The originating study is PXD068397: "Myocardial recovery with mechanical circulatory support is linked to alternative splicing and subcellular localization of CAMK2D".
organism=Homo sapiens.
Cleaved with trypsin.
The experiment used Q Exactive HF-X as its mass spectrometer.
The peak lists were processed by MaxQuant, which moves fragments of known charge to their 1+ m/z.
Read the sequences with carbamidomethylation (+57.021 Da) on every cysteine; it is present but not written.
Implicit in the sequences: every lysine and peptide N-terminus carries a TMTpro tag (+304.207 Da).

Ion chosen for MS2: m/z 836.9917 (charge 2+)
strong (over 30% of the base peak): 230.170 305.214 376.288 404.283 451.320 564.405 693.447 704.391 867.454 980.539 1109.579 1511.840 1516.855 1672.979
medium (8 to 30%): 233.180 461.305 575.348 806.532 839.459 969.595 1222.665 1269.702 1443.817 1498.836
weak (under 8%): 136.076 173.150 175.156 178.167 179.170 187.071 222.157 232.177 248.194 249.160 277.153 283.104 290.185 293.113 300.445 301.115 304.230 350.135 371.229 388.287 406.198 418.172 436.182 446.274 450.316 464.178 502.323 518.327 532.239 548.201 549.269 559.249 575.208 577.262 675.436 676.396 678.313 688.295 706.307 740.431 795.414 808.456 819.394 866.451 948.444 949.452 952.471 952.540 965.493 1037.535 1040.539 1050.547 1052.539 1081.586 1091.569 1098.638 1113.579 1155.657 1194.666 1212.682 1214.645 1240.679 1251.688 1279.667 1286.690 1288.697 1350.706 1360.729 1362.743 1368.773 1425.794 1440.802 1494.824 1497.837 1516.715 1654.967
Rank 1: VGGGEYIELK
Reliability: high, 99%
Modifications: only the fixed ones; Formula: C64[13C]14H127N13[15N]4O22; Precursor mass error: -0.3 ppm; Share of listed intensity explained: 65%; Protein match: Titin (TTN, Q8WZ42); Stretches of unproven order: none
Peak identities:
  451.320 y1
  564.405 y2
  693.447 y3
  806.532 y4
  969.595 y5
  1098.638 y6
  1155.657 y7
  1212.682 y8
  1269.702 y9
  404.283 b1
  461.305 b2
  518.327 b3
  575.348 b4
  704.391 b5
  867.454 b6
  980.539 b7
  1109.579 b8
  1222.665 b9
  675.436 y3-H2O
  1194.666 y8-H2O
  1251.688 y9-H2O
  1091.569 b8-H2O
  376.288 a1
  676.396 a5
  839.459 a6
  952.540 a7
  1081.586 a8
  1672.979 precursor
  187.071 int. GE
  249.160 int. YI-CO
  277.153 int. YI
  293.113 int. EY
  301.115 int. GGGE
  350.135 int. GEY
  406.198 int. EYI
  136.076 imm. Y
  305.214 cleaved tag